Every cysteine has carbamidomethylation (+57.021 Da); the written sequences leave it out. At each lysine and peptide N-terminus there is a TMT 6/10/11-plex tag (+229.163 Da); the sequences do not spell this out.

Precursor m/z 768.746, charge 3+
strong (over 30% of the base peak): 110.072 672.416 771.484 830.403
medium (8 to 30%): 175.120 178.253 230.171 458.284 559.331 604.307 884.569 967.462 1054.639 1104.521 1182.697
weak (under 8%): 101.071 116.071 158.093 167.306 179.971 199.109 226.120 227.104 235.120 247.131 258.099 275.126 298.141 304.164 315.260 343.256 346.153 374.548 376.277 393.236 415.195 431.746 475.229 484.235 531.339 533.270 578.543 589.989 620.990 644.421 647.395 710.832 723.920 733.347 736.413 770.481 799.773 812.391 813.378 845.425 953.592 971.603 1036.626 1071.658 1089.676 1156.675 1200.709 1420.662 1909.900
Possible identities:
1. IDTIVISTQHHPEATQER, firm
Modifications: only the fixed ones
Chemical formula: C96[13C]4H163N28[15N]O33
Theoretical neutral mass: 2303.2073 Da
Matched intensity: 82%
Backbone bonds with an ion: 15 of 17
From protein: S-adenosylmethionine synthase (metK, B8FSB9)
Location: 192-209
Neutral mass: 2303.216 Da
Ion assignments: 175.120 [y(1)], 304.164 [y(2)], 533.270 [y(4)], 604.307 [y(5)], 733.347 [y(6)], 830.403 [y(7)], 967.462 [y(8)], 484.235 [y(8)++], 1104.521 [y(9)], 1420.662 [y(12)], 710.832 [y(12)++], 343.256 [b(1)], 458.284 [b(2)], 559.331 [b(3)], 672.416 [b(4)], 771.484 [b(5)], 884.569 [b(6)], 971.603 [b(7)], 1200.709 [b(9)], 158.093 [y(1)-NH3], 415.195 [y(3)-NH3], 812.391 [y(7)-H2O], 813.378 [y(7)-NH3], 475.229 [y(8)-H2O++], 953.592 [b(7)-H2O], 1054.639 [b(8)-H2O], 1182.697 [b(9)-H2O], 315.260 [a(1)], 531.339 [a(3)], 644.421 [a(4)], 199.109 [internal PE-CO], 227.104 [internal PE], 235.120 [internal HP], 247.131 [internal HH-CO], 275.126 [internal HH], 298.141 [internal PEA], 101.071 [immonium Q], 110.072 [immonium H], 230.171 [whole tag]

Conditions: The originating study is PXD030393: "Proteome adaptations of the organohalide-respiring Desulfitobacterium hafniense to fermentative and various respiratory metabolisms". Organism of origin: Desulfitobacterium hafniense DCB-2. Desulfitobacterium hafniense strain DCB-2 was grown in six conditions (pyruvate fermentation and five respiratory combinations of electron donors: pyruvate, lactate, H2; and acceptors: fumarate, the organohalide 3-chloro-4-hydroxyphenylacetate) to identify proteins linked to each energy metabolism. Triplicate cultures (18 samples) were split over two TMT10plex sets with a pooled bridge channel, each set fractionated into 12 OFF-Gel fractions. Sample details: strain: DCB-2; material: cells; extract: OFF-Gel peptide fraction; fraction: 03. The protein sample was treated with trypsin for digestion. Spectra were recorded on Orbitrap Fusion Lumos using HCD fragmentation.